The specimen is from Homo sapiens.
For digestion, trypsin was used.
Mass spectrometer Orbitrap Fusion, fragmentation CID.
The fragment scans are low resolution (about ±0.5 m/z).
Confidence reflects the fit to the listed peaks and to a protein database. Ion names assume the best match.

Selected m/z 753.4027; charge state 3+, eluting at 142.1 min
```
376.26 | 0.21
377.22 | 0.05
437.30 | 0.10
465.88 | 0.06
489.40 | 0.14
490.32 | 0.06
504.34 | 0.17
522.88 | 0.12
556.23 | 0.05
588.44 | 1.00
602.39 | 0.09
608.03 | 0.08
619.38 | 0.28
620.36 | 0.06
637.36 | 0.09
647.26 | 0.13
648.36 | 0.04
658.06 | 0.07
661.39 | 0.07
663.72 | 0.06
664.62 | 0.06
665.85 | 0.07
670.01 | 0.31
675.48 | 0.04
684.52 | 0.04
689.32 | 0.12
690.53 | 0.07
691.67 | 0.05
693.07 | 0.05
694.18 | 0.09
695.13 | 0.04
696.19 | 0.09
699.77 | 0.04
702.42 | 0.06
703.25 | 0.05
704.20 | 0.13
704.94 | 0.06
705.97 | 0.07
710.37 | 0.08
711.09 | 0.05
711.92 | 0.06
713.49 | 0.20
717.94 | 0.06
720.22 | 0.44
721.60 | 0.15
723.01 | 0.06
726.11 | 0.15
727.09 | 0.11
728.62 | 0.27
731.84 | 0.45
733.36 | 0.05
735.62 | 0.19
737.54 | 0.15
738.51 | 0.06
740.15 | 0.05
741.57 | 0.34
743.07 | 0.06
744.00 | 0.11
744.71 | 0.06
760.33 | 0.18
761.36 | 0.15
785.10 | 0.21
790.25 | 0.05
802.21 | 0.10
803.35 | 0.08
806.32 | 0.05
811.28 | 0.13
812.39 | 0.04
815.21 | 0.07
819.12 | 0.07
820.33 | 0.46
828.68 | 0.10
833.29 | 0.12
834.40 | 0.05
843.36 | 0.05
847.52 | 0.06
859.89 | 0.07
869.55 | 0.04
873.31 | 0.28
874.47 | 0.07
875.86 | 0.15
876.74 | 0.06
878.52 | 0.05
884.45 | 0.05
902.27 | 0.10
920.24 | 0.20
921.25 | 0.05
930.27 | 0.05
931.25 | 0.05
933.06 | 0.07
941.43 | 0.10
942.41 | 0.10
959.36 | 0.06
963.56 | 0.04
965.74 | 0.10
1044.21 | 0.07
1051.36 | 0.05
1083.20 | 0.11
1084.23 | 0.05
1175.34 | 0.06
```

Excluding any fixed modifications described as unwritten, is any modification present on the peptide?
Yes. Modification(s): a TMT 6/10/11-plex tag on the N-terminus, oxidation on M1 and a TMT 6/10/11-plex tag on K16.

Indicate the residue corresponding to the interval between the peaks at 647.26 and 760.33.
Difference 113.07, in line with leucine or isoleucine (L/I) (residue mass 113.08).

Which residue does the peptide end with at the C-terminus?
K, that is, lysine.

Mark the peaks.
376.26 = y1+ +K(tmt) | 504.34 = y2+ +Q | 619.38 = y3+ +D | 720.22 = y4+ +T | 833.29 = y5+ +L | 920.24 = y6+ +S | 941.43 = y15++ | 647.26 = b4+ | 760.33 = b5+ +I | 873.31 = b6+ +I | 522.88 = b8++ +GN | 588.44 = b9++ +M | 670.01 = b10++ +Y | 713.49 = b11++ +S | 820.33 = b13++ +LT | 620.36 = y3+ isotope | 648.36 = b4+ isotope | 834.40 = y5+ isotope | 874.47 = b6+ isotope | 921.25 = y6+ isotope

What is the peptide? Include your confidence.
(tmt)-M(ox)AAQIIGNMYSLTDQK(tmt) (prob. 99%)

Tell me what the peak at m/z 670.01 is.
The ion at m/z 670.01 is b10++, corresponding to the first 10 residues (MAAQIIGNMY), charge 2+.

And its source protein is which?
Stalled ribosome sensor GCN1 (GCN1, Q92616), residues 1634 to 1649.

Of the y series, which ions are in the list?
y1, y2, y3, y4, y5, y6 and y15.

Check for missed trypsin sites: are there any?
None were missed.